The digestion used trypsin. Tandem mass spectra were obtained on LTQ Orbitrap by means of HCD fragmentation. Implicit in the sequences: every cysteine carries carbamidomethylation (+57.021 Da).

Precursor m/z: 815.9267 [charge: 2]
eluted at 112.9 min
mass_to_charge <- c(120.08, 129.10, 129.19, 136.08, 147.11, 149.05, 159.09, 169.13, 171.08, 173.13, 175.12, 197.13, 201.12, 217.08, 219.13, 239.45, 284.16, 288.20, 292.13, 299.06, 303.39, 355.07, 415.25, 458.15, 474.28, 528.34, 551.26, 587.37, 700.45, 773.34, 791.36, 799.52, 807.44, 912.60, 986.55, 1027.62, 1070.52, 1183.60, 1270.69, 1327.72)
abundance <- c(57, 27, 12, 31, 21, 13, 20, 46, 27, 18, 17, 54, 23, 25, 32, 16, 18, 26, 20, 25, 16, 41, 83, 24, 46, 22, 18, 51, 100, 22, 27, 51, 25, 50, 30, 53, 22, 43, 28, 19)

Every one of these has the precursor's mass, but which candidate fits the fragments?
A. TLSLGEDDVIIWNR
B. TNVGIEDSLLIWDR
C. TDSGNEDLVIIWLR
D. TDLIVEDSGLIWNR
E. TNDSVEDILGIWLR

It is C, TDSGNEDLVIIWLR.

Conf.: 99%
Peak identities: 159.09 = imm(W), 175.12 = y1, 217.08 = b2, 288.20 = y2, 458.15 = b5-NH3, 474.28 = y3, 587.37 = y4, 700.45 = y5, 799.52 = y6, 912.60 = y7, 1027.62 = y8, 1270.69 = y10, 1327.72 = y11